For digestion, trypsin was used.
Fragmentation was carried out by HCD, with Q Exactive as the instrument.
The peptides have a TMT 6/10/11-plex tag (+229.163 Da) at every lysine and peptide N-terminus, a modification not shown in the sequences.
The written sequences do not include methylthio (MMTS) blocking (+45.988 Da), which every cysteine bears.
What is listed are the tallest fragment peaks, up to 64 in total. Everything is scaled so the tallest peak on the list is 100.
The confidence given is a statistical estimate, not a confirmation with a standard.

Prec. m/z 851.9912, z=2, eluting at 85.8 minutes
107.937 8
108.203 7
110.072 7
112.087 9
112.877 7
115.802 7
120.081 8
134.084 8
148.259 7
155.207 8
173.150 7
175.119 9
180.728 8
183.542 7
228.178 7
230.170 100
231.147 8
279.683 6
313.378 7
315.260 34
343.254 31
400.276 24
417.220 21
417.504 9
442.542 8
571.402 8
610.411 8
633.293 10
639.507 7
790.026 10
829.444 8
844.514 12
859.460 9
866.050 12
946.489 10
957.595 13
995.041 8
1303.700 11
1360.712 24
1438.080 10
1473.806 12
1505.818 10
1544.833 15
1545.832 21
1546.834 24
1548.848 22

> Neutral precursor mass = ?
1701.968 Da, i.e. (m/z − 1.00728) × 2.

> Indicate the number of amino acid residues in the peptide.
It has 13 residues.

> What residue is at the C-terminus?
The residue is arginine (R).

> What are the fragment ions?
175.119 -> y1 | 417.220 -> y3 | 633.293 -> y5 | 859.460 -> y7 | 946.489 -> y8 | 1303.700 -> y11 | 1360.712 -> y12 | 343.254 -> b1 | 400.276 -> b2 | 610.411 -> b4 | 844.514 -> b6 | 957.595 -> b7 | 315.260 -> a1 | 112.087 -> imm R-NH3 | 120.081 -> imm F | 230.170 -> cleaved tag

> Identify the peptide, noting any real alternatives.
LGPLFSLLSENQR
ID confidence: 99%